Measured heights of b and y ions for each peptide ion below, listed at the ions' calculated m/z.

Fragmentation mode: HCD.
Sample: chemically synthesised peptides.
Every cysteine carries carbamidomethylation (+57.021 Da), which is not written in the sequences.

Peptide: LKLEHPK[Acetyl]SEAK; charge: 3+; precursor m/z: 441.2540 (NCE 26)
540.788 100 = y9^2
604.835 68 = y10^2
351.195 53 = y6^2
701.383 49 = y6
419.725 27 = y7^2
218.150 23 = y2
621.372 15 = b5
484.246 13 = y8^2
311.190 10 = b5^2
147.113 8 = y1
242.186 8 = b2
552.806 8 = b9^2
838.442 6 = y7
434.225 5 = y4
588.325 4 = b10^2
604.330 4 = y5
967.484 3 = y8
355.270 2 = b3
444.769 2 = b7^2
1080.568 2 = y9

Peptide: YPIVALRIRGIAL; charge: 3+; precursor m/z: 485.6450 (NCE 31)
646.432 100 = y12^2
597.906 73 = y11^2
541.364 55 = y10^2
491.830 8 = y9^2
261.123 5 = b2
132.102 3 = y1
203.139 2 = y2

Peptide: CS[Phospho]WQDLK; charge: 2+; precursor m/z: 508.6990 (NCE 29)
260.197 100 = y2
147.113 50 = y1
375.224 29 = y3
503.282 28 = y4
689.362 24 = y5
757.201 10 = b5
328.036 8 = b2
856.360 7 = y6
514.116 3 = b3

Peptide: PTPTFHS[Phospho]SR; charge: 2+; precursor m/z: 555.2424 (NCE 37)
199.108 100 = b2
262.151 46 = y2
456.192 43 = y7^2
175.119 33 = y1
911.377 25 = y7
713.277 18 = y5
357.142 12 = y5^2
429.149 12 = y3
566.208 7 = y4
283.608 5 = y4^2

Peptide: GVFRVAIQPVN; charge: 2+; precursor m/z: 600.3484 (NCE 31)
871.515 100 = b8
329.182 41 = y3
743.456 25 = b7
436.261 14 = b8^2
133.061 11 = y1
630.372 11 = b6
484.787 10 = b9^2
1067.636 7 = b10
232.129 5 = y2
457.241 5 = y4
372.232 4 = b7^2
315.690 3 = b6^2
460.267 3 = b4
559.335 3 = b5
157.097 2 = b2
280.171 2 = b5^2

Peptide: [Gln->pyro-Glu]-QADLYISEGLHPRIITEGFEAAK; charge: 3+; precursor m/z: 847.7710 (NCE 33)
411.187 100 = b4
927.989 83 = y17^2
984.531 50 = y18^2
574.251 32 = b5
819.952 32 = y15^2
218.150 23 = y2
289.187 23 = y3
666.370 22 = y12^2
147.113 20 = y1
298.103 19 = b3
1066.063 19 = y19^2
734.899 17 = y13^2
884.473 14 = y16^2
1331.732 12 = y12
622.320 11 = y6
418.230 9 = y4
852.410 6 = y8
687.335 5 = b6
791.441 4 = y14^2
965.494 4 = y9
183.076 3 = b2
751.362 3 = y7
565.298 2 = y5
617.843 2 = y11^2
1078.578 2 = y10
1210.574 2 = b11
1468.791 2 = y13
774.367 1 = b7
960.431 1 = b9
1062.542 1 = b19^2
1127.063 1 = b20^2
1234.679 1 = y11

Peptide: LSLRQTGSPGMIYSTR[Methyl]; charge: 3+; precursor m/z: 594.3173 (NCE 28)
540.278 100 = y4
843.468 64 = b8
469.742 58 = y8^2
653.362 50 = y5
841.424 37 = y7
377.214 27 = y3
938.476 25 = y8
997.543 25 = b10
1128.583 24 = b11
784.402 16 = y6
499.275 15 = b10^2
834.430 10 = y15^2
756.436 9 = b7
564.795 7 = b11^2
790.914 6 = y14^2
189.135 5 = y1
201.123 4 = b2
290.182 4 = y2
327.184 4 = y5^2
422.238 4 = b8^2
270.642 3 = y4^2
699.415 3 = b6
1082.530 3 = y10
1241.667 3 = b12
513.258 2 = y9^2
470.309 1 = b4
621.337 1 = b12^2

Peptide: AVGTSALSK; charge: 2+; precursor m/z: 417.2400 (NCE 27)
663.367 100 = y7
171.113 21 = b2
234.145 6 = y2
505.298 5 = y5
606.346 5 = y6
347.229 3 = y3
762.436 3 = y8
228.134 2 = b3
418.266 2 = y4
381.721 1 = y8^2

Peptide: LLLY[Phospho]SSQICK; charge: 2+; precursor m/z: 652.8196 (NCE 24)
539.736 100 = y8^2
1078.464 74 = y8
227.175 52 = b2
965.380 43 = y7
596.278 34 = y9^2
722.350 22 = y6
307.143 13 = y2
583.289 12 = b4
340.259 10 = b3
635.318 8 = y5
147.113 5 = y1
420.228 5 = y3
998.496 5 = b8
885.412 4 = b7
548.286 3 = y4
1158.526 3 = b9
1191.548 3 = y9
670.321 2 = b5

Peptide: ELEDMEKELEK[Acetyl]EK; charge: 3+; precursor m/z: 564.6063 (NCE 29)
660.821 100 = y10^2
725.343 89 = y11^2
603.308 41 = y9^2
575.304 40 = y4
817.430 25 = y6
446.261 23 = y3
688.388 21 = y5
147.113 19 = y1
473.266 19 = y7^2
537.787 19 = y8^2
781.885 16 = y12^2
243.134 12 = b2
945.525 10 = y7
276.155 5 = y2
409.219 4 = y6^2

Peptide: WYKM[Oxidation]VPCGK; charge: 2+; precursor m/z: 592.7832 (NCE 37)
461.218 100 = y4
560.286 15 = y5
364.165 13 = y3
707.321 13 = y6
204.134 12 = y2
835.416 10 = y7
418.212 7 = y7^2
147.113 4 = y1
350.150 4 = b2
998.480 4 = y8
499.744 3 = y8^2
478.245 2 = b3
625.280 2 = b4
724.349 2 = b5

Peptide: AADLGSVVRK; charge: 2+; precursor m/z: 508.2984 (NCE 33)
645.404 100 = y6
258.108 61 = b3
873.515 32 = y8
758.488 25 = y7
143.081 22 = b2
588.383 18 = y5
437.261 13 = y8^2
379.748 12 = y7^2
147.113 10 = y1
472.780 10 = y9^2
501.351 10 = y4
402.282 6 = y3
323.206 4 = y6^2
303.214 3 = y2
869.484 3 = b9
371.193 2 = b4
944.552 2 = y9
294.695 1 = y5^2

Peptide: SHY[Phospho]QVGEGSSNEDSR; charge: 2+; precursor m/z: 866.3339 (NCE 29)
1037.413 100 = y10
225.098 64 = b2
695.255 60 = b5
262.151 52 = y2
1507.570 48 = y13
596.186 42 = b4
851.349 41 = y8
1136.481 38 = y11
468.128 34 = b3
1264.540 33 = y12
822.818 25 = y14^2
1470.517 24 = b13
881.319 23 = b7
980.392 14 = y9
707.295 12 = y6
752.276 9 = b6
794.328 6 = y7
377.178 3 = y3
620.263 3 = y5
938.340 3 = b8
1226.447 3 = b11
175.119 2 = y1

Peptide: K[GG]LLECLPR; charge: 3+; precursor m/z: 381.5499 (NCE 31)
272.172 100 = y2
545.286 79 = y4
674.329 71 = y5
356.229 47 = b2
175.119 39 = y1
385.256 29 = y3
469.313 27 = b3
598.356 15 = b4
787.413 13 = y6
758.387 6 = b5
136.589 4 = y2^2